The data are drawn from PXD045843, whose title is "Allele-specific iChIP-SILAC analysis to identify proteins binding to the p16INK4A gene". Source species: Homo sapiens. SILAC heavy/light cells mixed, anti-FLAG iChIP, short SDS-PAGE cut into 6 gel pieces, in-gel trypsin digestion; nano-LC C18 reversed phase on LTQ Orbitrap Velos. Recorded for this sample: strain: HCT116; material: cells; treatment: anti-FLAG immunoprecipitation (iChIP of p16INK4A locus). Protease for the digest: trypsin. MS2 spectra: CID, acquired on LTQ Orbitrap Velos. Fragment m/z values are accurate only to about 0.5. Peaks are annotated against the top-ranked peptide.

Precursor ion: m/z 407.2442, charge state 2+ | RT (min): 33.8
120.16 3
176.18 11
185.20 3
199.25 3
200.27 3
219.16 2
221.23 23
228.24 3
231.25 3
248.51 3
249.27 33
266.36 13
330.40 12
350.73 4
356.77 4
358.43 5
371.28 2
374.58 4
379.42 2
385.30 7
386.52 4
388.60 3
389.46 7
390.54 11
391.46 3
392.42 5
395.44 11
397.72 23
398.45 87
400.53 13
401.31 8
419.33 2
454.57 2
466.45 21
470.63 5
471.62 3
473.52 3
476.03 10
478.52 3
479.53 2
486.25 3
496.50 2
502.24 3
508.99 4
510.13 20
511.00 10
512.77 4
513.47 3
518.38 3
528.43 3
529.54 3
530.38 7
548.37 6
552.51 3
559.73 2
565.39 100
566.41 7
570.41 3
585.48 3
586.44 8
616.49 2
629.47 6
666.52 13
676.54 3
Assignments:
| m/z | ion |
|---|---|
| 266.36 | y_2 |
| 395.44 | y_3 |
| 466.45 | y_4 |
| 565.39 | y_5 |
| 666.52 | y_6 |
| 249.27 | b_2 |
| 419.33 | b_4 |
| 548.37 | b_5 |
| 231.25 | b_2-H2O |
| 330.40 | b_3-H2O |
| 530.38 | b_5-H2O |
| 221.23 | a_2 |
| 398.45 | prec-H2O++ |
| 566.41 | y_5 iso1 |
First choice: FTVAELK(+6.02)
Assignment confidence: 0.98
Precursor mass error: -0.1 ppm; Backbone bonds with an ion: 5 of 6; Source protein: Splicing factor 3B subunit 2 (SF3B2, Q13435); Protein positions: 460-466; Species: Homo sapiens; Observed mass: 812.474 Da; Residues the ladder does not order: L6-K7